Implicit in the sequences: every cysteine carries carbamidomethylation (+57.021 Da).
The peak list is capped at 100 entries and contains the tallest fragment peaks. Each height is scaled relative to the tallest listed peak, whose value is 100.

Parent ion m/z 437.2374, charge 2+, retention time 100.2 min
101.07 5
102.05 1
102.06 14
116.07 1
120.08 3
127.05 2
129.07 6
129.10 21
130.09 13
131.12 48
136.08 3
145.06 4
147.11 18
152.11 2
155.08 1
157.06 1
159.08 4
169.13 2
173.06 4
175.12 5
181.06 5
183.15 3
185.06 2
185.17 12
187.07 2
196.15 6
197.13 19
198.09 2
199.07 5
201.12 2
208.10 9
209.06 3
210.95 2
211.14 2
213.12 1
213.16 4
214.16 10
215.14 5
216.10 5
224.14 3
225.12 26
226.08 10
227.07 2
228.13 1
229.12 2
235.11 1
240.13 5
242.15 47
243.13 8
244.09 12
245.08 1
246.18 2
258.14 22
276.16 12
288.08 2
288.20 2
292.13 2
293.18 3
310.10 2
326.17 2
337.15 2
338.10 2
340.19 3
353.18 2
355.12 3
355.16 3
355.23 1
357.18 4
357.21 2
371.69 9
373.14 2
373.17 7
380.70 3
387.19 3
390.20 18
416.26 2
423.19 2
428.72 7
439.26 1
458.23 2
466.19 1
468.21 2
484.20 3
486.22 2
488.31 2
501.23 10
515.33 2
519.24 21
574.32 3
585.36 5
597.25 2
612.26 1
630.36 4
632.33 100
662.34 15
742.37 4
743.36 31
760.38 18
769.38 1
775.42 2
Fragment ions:
147.11: y1
276.16: y2
390.20: y3
519.24: y4
632.33: y5
760.38: y6
380.70: y6++
242.15: b2
355.23: b3
129.10: y1-H2O
130.09: y1-NH3
258.14: y2-H2O
373.17: y3-NH3
501.23: y4-H2O
742.37: y6-H2O
743.36: y6-NH3
371.69: y6-H2O++
224.14: b2-H2O
225.12: b2-NH3
214.16: a2
428.72: parent-NH3++
215.14: int(IE-CO)
216.10: int(EN-CO)
226.08: int(EN-H2O)
243.13: int(IE)
244.09: int(EN)
355.12: int(ENE-H2O)
357.18: int(IEN)
373.14: int(ENE)
486.22: int(IENE)
101.07: imm(Q)
102.06: imm(E)
Candidate peptides: {"LQIENEK": "98%"}
Modifications: none; Chemical formula: C37H64N10O14; Precursor error: -0.1 ppm; Backbone bonds with an ion: 6 of 6; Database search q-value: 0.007; Measured neutral mass: 872.460 Da; Order not fixed by the main ion series: none

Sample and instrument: The specimen is from Brugia malayi. Peptides were generated by digestion with trypsin. Spectrometer: Q Exactive.